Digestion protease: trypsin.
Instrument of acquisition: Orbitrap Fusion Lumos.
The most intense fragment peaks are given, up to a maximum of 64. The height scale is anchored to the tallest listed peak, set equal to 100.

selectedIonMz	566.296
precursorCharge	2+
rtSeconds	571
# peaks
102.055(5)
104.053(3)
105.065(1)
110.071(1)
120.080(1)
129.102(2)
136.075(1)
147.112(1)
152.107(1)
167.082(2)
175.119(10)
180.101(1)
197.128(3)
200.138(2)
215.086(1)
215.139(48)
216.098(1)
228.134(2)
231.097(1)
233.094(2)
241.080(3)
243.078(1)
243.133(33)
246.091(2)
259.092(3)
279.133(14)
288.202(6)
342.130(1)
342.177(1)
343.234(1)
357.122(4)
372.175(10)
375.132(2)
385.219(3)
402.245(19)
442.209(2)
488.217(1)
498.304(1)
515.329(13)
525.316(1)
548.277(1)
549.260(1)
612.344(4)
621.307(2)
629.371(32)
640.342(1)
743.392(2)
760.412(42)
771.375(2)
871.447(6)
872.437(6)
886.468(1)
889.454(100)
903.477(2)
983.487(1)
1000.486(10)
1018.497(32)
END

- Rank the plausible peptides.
  LEEMNINIR (99%)

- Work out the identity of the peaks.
  102.06 imm(E), 104.05 imm(M), 175.12 y1, 200.14 internal-NI-CO, 215.14 a2, 228.13 internal-NI, 231.10 internal-EE-CO, 241.08 internal-EE-H2O, 243.13 b2, 246.09 internal-MN, 259.09 internal-EE, 288.20 y2, 342.18 internal-NIN, 357.12 internal-EMN-H2O, 372.18 b3, 375.13 internal-EMN, 385.22 y3-NH3, 402.25 y3, 488.22 internal-EMNI, 498.30 y4-NH3, 515.33 y4, 612.34 y5-NH3, 629.37 y5, 743.39 y6-NH3, 760.41 y6, 871.45 y7-H2O, 889.45 y7, 1000.49 y8-H2O, 1018.50 y8

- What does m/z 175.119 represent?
  At m/z 175.119 the ion is y1, which denotes the last residue (R), charge 1+.

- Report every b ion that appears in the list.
  b2 and b3.

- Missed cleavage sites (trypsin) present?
  Zero.

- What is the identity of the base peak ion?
  m/z 889.454 is labelled y7, which refers to the last 7 residues (EMNINIR), charge 1+.